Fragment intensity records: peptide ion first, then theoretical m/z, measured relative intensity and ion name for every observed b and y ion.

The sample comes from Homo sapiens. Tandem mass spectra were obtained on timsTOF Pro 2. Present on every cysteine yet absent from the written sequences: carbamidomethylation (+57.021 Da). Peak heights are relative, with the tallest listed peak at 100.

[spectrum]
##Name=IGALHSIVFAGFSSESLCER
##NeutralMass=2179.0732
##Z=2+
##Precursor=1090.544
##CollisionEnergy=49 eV
ProductMz|height|Annotation
492.293|91|b5
692.409|100|b7
791.477|65|b8
793.351|15|y6
938.546|57|b9
967.415|29|y8
1009.583|53|b10
1242.542|31|y11
1389.610|28|y12

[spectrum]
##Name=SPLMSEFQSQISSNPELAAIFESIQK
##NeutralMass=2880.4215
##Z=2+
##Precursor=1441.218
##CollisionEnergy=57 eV
ProductMz|height|Annotation
475.287|61|y4
792.360|51|b7
920.418|24|b8
1006.557|100|y9
1248.593|17|b11
1422.657|40|b13

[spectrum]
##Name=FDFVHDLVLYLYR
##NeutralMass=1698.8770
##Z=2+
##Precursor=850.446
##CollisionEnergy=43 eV
ProductMz|height|Annotation
263.103|31|b2
338.182|36|y2
410.171|83|b3
451.266|3|y3
509.239|29|b4
614.330|54|y4
646.298|91|b5
727.414|100|y5
761.325|51|b6
826.482|37|y6
874.409|41|b7
939.566|78|y7
973.478|40|b8
1054.593|51|y8
1086.562|15|b9
1191.652|25|y9
1249.625|23|b10
1290.720|4|y10
1362.709|24|b11
1437.789|26|y11

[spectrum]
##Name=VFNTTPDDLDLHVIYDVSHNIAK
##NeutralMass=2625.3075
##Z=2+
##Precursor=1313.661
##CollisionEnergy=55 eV
ProductMz|height|Annotation
563.282|78|b5
582.336|80|y5
669.368|100|y6
768.436|100|y7
775.362|14|b7
883.463|52|y8
1046.526|81|y9
1159.611|35|y10
1231.584|39|b11
1258.679|45|y11

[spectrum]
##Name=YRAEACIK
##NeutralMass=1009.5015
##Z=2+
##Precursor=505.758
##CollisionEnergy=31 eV
ProductMz|height|Annotation
491.265|51|y4
520.251|48|b4
591.289|63|b5
691.344|75|y6
751.319|80|b6
864.403|100|b7

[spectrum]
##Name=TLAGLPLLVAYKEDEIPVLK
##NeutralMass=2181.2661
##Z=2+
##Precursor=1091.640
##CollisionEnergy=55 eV
ProductMz|height|Annotation
343.198|79|b4
456.282|74|b5
456.318|98|y4
569.402|100|y5
779.503|66|b8
878.571|51|b9
949.608|54|b10
1070.609|63|y9
1304.710|52|y11
1516.862|67|y13

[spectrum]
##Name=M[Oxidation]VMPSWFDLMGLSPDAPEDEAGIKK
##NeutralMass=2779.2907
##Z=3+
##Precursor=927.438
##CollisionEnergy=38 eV
ProductMz|height|Annotation
247.111|28|b2
378.152|28|b3
445.313|31|y4
516.350|23|y5
562.236|22|b5
586.793|47|y11(2+)
635.320|33|y12(2+)
645.393|58|y6
678.836|21|y13(2+)
748.316|23|b6
760.420|16|y7
763.888|25|y15(2+)
829.409|30|y16(2+)
889.463|23|y8
895.384|13|b7
986.515|26|y9
1010.411|28|b8
1016.998|48|y19(2+)
1057.552|23|y10
1123.495|16|b9
1202.080|100|y22(2+)
1254.536|17|b10
1267.601|26|y23(2+)
1269.632|28|y12
1317.600|14|b24(2+)
1356.664|27|y13
1424.641|6|b12
1511.673|17|b13

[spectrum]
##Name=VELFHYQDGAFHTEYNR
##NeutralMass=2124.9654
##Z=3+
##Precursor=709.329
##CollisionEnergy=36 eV
ProductMz|height|Annotation
342.202|100|b3
410.191|61|y6(2+)
452.225|53|y3
483.725|86|y7(2+)
489.271|6|b4
545.254|6|b9(2+)
547.754|94|y9(2+)
581.268|69|y4
626.330|57|b5
669.297|53|y11(2+)
682.315|57|y5
722.836|45|b12(2+)
750.829|99|y12(2+)
789.393|41|b6
819.358|75|y13(2+)
819.374|48|y6
837.881|51|b14(2+)
892.892|54|y14(2+)
917.452|42|b7
949.434|48|y15(2+)
966.443|44|y7
1013.956|64|y16(2+)
1032.479|30|b8
1089.500|23|b9
1094.501|34|y9
1160.537|47|b10
1209.528|37|y10
1307.605|42|b11
1337.587|53|y11

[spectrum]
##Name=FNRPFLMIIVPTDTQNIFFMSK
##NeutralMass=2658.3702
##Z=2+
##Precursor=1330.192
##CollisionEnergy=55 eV
ProductMz|height|Annotation
418.220|49|b3
659.322|100|y5
1014.508|35|y8
1115.555|38|y9
1132.634|41|b9
1231.702|38|b10
1331.630|73|y11

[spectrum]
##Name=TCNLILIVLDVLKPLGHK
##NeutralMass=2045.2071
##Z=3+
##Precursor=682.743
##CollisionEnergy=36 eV
ProductMz|height|Annotation
262.086|37|b2
284.172|38|y2
376.129|57|b3
454.277|39|y4
489.213|28|b4
503.806|47|y9(2+)
551.330|48|y5
560.348|48|y10(2+)
602.297|17|b5
609.882|100|y11(2+)
666.424|52|y12(2+)
679.425|25|y6
722.966|41|y13(2+)
779.508|83|y14(2+)
792.509|27|y7
828.465|17|b7
836.050|44|y15(2+)
891.577|43|y8
893.072|32|y16(2+)
927.533|28|b8
1006.604|20|y9
1119.688|34|y10
1218.757|22|y11